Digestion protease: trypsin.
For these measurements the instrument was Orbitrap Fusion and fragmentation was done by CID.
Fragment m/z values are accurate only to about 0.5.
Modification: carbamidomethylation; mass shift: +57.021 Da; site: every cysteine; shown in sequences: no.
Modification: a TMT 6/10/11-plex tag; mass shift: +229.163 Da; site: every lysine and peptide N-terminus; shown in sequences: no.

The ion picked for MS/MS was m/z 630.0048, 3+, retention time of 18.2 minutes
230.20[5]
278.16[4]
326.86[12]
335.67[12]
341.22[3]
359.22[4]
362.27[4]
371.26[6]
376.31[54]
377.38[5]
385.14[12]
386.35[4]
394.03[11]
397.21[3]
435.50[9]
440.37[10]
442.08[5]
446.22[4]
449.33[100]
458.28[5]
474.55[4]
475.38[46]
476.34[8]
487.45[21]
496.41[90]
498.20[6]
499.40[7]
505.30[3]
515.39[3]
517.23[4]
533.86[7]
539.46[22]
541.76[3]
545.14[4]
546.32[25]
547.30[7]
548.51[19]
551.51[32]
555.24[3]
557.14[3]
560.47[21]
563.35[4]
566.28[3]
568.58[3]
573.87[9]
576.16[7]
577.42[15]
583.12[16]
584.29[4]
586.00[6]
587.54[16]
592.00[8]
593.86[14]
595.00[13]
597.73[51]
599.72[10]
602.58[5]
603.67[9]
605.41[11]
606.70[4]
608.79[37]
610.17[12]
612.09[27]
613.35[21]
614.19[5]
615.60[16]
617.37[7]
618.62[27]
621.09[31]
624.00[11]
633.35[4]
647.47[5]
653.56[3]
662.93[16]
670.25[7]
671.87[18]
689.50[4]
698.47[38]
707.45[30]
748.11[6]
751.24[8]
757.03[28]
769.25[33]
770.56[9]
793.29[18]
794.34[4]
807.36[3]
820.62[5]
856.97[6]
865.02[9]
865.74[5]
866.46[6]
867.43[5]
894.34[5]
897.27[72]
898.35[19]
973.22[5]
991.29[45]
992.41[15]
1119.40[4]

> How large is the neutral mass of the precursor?
First m/z − 1.00728, then × 3: 1886.993 Da.

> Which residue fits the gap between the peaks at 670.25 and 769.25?
The gap amounts to 99.00; the matching residue is valine (V) at residue mass 99.07.

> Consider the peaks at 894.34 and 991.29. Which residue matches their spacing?
The match is proline (P): gap 96.95, residue mass 97.05.

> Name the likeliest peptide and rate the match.
ESHSVQPTCSAVK - 99%

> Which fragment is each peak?
376.31 (y1); 475.38 (y2); 546.32 (y3); 633.35 (y4); 793.29 (y5); 894.34 (y6); 991.29 (y7); 496.41 (y7++); 1119.40 (y8); 560.47 (y8++); 610.17 (y9++); 446.22 (b2); 583.12 (b3); 670.25 (b4); 335.67 (b4++); 769.25 (b5); 385.14 (b5++); 897.27 (b6); 449.33 (b6++); 548.51 (b8++); 671.87 (b10++); 707.45 (b11++); 757.03 (b12++); 751.24 (b5-H2O); 698.47 (b11-H2O++); 555.24 (a3); 624.00 (p-H2O+++); 377.38 (y1 13C); 476.34 (y2 13C); 547.30 (y3 13C); 584.29 (b3 13C); 794.34 (y5 13C); 898.35 (b6 13C); 992.41 (y7 13C)